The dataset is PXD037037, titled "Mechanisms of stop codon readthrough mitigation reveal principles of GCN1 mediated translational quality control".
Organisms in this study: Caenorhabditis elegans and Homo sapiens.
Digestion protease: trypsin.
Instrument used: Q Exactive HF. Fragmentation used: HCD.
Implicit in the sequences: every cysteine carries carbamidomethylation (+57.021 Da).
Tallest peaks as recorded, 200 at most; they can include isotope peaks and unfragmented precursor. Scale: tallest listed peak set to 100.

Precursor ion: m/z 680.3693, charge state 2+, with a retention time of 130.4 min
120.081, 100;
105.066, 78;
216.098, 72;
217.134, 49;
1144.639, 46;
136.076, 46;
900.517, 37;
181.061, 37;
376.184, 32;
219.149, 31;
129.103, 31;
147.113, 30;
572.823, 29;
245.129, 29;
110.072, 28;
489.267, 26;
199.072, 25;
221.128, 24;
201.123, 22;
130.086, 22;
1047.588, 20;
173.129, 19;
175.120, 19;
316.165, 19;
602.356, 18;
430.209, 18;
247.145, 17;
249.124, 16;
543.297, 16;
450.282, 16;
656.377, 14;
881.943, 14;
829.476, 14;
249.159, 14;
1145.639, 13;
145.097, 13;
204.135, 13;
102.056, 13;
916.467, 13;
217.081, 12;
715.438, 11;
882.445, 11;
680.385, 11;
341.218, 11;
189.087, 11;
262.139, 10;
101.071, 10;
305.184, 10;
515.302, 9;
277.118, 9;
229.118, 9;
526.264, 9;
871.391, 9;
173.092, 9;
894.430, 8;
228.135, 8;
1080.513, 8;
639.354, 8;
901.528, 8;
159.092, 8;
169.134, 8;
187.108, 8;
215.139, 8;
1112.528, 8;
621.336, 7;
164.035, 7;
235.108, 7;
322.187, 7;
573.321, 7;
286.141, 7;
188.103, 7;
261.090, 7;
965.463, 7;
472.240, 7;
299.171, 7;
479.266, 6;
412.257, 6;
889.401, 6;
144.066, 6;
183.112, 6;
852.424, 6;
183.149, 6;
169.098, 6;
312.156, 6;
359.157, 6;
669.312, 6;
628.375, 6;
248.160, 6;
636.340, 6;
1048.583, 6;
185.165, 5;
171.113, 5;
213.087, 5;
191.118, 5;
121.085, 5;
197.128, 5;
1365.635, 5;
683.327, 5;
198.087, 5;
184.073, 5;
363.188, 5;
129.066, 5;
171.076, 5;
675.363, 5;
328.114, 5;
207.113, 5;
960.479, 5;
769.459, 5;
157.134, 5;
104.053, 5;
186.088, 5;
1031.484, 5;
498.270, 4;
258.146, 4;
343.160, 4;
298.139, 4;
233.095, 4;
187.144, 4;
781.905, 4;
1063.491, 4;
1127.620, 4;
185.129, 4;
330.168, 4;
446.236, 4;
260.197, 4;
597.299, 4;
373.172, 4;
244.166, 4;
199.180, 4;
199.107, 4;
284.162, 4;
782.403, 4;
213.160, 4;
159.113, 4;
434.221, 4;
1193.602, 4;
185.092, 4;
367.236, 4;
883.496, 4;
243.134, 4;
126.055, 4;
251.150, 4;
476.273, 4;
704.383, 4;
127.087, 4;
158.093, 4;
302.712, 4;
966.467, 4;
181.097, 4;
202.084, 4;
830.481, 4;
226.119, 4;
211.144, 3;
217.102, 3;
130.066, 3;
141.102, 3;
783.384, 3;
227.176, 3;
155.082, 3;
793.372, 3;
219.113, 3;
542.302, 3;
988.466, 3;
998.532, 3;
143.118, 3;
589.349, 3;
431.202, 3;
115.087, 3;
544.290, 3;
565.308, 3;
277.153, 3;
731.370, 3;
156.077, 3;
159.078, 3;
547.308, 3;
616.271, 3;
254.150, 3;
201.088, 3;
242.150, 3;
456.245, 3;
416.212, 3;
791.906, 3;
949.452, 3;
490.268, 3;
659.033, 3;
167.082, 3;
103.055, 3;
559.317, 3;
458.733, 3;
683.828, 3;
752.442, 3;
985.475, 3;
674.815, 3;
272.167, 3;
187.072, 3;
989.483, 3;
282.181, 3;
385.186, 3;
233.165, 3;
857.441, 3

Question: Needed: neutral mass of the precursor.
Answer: Evaluating 2 × (m/z − 1.00728) gives 1358.724 Da.

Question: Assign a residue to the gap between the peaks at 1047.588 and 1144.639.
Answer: Measured gap 97.051 versus residue mass 97.053: a match to proline (P).

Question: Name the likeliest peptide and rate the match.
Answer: SQPFANLLLNDK, probability 99%

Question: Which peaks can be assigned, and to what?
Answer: imm. F = 120.081, b2 = 216.098, y10 = 1144.639, y8 = 900.517, y3 = 376.184, y1-H2O = 129.103, y1 = 147.113, y10++ = 572.823, y4 = 489.267, b2-NH3 = 199.072, y1-NH3 = 130.086, y9 = 1047.588, PFA internal = 316.165, y5 = 602.356, PFAN internal = 430.209, PFANL internal = 543.297, PFANLL internal = 656.377, y7 = 829.476, y10 isotope = 1145.639, y6 = 715.438, NLL internal = 341.218, y2 = 262.139, imm. Q = 101.071, y8 isotope = 901.528, y10++ isotope = 573.321, a2 = 188.103, y4-NH3 = 472.240, ANL internal = 299.171, ANLL internal = 412.257, y3-NH3 = 359.157, y9 isotope = 1048.583, imm. F isotope = 121.085, b2-H2O = 198.087, LND internal = 343.160, y10-NH3 = 1127.620, y8-NH3 = 883.496, y7 isotope = 830.481, b2 isotope = 217.102, LLND internal = 456.245, y4 isotope = 490.268

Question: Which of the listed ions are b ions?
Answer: b2.

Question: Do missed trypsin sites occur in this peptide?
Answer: There are none.

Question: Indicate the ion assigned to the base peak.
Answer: The signal at m/z 120.081 corresponds to imm. F, namely the immonium ion of phenylalanine.